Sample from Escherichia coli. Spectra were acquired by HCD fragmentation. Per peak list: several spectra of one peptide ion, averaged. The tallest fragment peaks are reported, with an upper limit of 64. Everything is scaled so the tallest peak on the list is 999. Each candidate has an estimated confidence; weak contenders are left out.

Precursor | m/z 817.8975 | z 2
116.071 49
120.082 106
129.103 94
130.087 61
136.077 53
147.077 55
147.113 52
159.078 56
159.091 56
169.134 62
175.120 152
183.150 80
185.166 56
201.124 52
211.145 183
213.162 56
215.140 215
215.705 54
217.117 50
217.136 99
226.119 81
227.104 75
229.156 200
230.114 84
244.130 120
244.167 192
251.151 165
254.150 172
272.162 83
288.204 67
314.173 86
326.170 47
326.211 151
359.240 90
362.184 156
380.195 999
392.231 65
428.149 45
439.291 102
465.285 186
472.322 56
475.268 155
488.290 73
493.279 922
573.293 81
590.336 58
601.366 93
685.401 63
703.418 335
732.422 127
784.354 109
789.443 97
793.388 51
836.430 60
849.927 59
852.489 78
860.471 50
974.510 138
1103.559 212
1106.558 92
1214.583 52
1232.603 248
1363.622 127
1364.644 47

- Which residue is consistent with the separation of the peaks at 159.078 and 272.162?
  The spacing of 113.084 matches leucine or isoleucine (L/I), whose residue mass is 113.084.

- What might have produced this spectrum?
  ASLMEENQMELALR, 0.99

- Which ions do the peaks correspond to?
  159.078 = b2+; 175.120 = y1+; 244.167 = a3+; 254.150 = b3-H2O+; 272.162 = b3+; 288.204 = y2+; 314.173 = internal ELA; 359.240 = y3+; 472.322 = y4+; 601.366 = y5+; 732.422 = y6+; 860.471 = y7+; 974.510 = y8+; 1103.559 = y9+; 1214.583 = y10-H2O+; 1232.603 = y10+; 1363.622 = y11+; 1364.644 = y11+ M+1

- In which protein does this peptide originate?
  UPF0162 protein YchA (ychA, P0AGM5), residues 189 to 202.

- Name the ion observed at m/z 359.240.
  That's y3+ at m/z 359.240, in other words the last 3 residues (ALR), charge 1+.

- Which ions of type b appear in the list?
  b2 and b3.